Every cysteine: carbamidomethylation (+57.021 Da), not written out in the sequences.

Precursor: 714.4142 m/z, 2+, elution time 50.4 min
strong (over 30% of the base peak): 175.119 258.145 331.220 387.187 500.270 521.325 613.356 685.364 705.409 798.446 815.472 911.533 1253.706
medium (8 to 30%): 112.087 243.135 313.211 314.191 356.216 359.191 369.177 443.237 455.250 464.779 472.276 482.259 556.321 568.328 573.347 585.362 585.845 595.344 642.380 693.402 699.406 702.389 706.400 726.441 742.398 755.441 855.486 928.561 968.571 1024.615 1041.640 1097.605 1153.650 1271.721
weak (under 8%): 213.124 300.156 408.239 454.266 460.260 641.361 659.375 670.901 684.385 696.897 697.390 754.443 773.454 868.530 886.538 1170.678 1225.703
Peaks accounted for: 175.119 (y1) | 331.220 (y2) | 460.260 (y3) | 573.347 (y4) | 702.389 (y5) | 815.472 (y6) | 408.239 (y6^2+) | 928.561 (y7) | 464.779 (y7^2+) | 1041.640 (y8) | 521.325 (y8^2+) | 1170.678 (y9) | 585.845 (y9^2+) | 642.380 (y10^2+) | 670.901 (y11^2+) | 258.145 (b3) | 387.187 (b4) | 500.270 (b5) | 613.356 (b6) | 726.441 (b7) | 855.486 (b8) | 968.571 (b9) | 1097.605 (b10) | 1253.706 (b11) | 313.211 (y2-H2O) | 314.191 (y2-NH3) | 443.237 (y3-NH3) | 556.321 (y4-NH3) | 684.385 (y5-H2O) | 685.364 (y5-NH3) | 798.446 (y6-NH3) | 911.533 (y7-NH3) | 1024.615 (y8-NH3) | 1153.650 (y9-NH3) | 369.177 (b4-H2O) | 482.259 (b5-H2O) | 595.344 (b6-H2O) | 359.191 (a4) | 472.276 (a5) | 585.362 (a6) | 705.409 (precursor-H2O^2+) | 243.135 (internal LE) | 300.156 (internal GLE) | 356.216 (internal LEL) | 112.087 (imm. R-NH3)
Sequence: SGLELLLELERR, confident, 99%
Calculated monoisotopic mass: 1426.8144 Da; Precursor error: -0.4 ppm

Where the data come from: Sample details: run type: standard. For these spectra the fragmentation method was HCD. The sample consists of synthetic peptides.